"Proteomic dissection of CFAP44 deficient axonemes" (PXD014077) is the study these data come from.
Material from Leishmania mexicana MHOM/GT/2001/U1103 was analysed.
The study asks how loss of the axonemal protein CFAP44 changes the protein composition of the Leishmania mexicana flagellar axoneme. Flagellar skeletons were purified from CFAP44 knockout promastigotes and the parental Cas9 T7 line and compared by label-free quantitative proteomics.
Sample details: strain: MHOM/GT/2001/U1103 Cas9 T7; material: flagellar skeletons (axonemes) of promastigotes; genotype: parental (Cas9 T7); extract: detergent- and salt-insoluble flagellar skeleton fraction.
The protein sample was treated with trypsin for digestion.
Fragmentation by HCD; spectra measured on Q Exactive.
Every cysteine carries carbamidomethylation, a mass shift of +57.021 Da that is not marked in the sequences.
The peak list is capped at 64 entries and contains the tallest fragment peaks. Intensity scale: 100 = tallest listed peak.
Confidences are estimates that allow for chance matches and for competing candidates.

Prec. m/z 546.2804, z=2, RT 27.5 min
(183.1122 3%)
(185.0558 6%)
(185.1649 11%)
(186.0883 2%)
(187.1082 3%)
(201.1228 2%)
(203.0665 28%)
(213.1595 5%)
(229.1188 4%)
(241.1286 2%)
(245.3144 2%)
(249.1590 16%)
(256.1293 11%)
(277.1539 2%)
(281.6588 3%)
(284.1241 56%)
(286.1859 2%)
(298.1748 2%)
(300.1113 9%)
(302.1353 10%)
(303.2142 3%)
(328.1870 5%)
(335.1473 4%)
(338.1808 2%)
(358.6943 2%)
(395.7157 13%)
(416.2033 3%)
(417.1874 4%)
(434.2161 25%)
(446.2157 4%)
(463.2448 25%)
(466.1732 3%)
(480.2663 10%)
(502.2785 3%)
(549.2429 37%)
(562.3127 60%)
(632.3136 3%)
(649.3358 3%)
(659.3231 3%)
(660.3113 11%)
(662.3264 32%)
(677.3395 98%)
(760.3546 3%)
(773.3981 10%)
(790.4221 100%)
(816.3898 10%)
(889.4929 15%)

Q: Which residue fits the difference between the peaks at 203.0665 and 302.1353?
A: The residue mass of valine (V) is 99.0684, which matches the gap of 99.0688.

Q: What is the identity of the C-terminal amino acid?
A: Residue: lysine (K).

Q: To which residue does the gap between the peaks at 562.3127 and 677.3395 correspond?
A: Observed 115.0268, residue mass 115.0269, matched to aspartate (D).

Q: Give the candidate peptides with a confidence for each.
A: DSVLDVCRK
Probability: 0.99

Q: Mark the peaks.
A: b2-H2O at 185.0558 | int VL-CO at 185.1649 | int SV at 187.1082 | int LD-CO at 201.1228 | b2 at 203.0665 | int VL at 213.1595 | int LD at 229.1188 | y4^2 at 281.6588 | b3-H2O at 284.1241 | y2-NH3 at 286.1859 | b3 at 302.1353 | y2 at 303.2142 | int VLD at 328.1870 | y6^2 at 395.7157 | y3-NH3 at 446.2157 | y3 at 463.2448 | y4 at 562.3127 | y5-H2O at 659.3231 | y5-NH3 at 660.3113 | y5 at 677.3395 | y6-NH3 at 773.3981 | y6 at 790.4221 | y7 at 889.4929

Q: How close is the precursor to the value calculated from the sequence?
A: The calculated value is m/z 546.2793, and the resulting error is +2.0 ppm.

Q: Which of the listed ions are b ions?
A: b2 and b3.

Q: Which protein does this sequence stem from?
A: Tubulin beta chain (LMXM_32_0794, E9B3R4), residues 164 to 172 (other genes whose proteins hold it: 3).